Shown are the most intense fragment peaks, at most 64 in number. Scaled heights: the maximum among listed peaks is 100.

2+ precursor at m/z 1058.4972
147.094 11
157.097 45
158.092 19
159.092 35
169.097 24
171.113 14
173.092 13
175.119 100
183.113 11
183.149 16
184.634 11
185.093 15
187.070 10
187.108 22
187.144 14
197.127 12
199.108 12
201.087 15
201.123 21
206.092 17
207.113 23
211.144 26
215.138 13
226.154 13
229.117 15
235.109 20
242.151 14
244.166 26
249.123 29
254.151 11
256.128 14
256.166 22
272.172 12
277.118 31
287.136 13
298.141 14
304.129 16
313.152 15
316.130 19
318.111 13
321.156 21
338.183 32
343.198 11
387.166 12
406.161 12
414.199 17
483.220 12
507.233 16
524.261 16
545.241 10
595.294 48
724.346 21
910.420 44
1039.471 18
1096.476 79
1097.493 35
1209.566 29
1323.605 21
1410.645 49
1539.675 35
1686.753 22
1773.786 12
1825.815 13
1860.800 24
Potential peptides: {"GVVSSFESNLGEWEAWYR": 0.99}
Modifications: none; Molecular formula: C97H134N24O30; Monoisotopic mass: 2114.9698 Da; Precursor error: +4.8 ppm; Share of listed intensity explained: 69%; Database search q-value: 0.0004; Taxon: Chlamydomonas reinhardtii; Neutral mass: 2114.980 Da; Residues the ladder does not order: G1-V2
Peaks accounted for: b2+ (157.097), y1-NH3+ (158.092), Imm-W (159.092), internal VS-H2O (169.097), internal LG (171.113), internal EA-CO (173.092), y1+ (175.119), internal GE (187.070), internal VS (187.108), internal EA (201.087), internal SF-CO (207.113), internal SF (235.109), internal FE-CO (249.123), b3+ (256.166), internal FE (277.118), internal EW (316.130), y2-NH3+ (321.156), y2+ (338.183), b4+ (343.198), internal WEA (387.166), internal NLGE (414.199), y3-NH3+ (507.233), y3+ (524.261), y4+ (595.294), y5+ (724.346), y6+ (910.420), y7+ (1039.471), y8+ (1096.476), y9+ (1209.566), y10+ (1323.605), y11+ (1410.645), y12+ (1539.675), y13+ (1686.753), y14+ (1773.786), y15+ (1860.800)

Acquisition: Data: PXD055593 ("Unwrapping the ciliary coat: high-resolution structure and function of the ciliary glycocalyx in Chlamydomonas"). Organism of origin: Chlamydomonas reinhardtii. Digestion was done with trypsin. The instrument in this experiment was Q Exactive HF; ions were fragmented by HCD.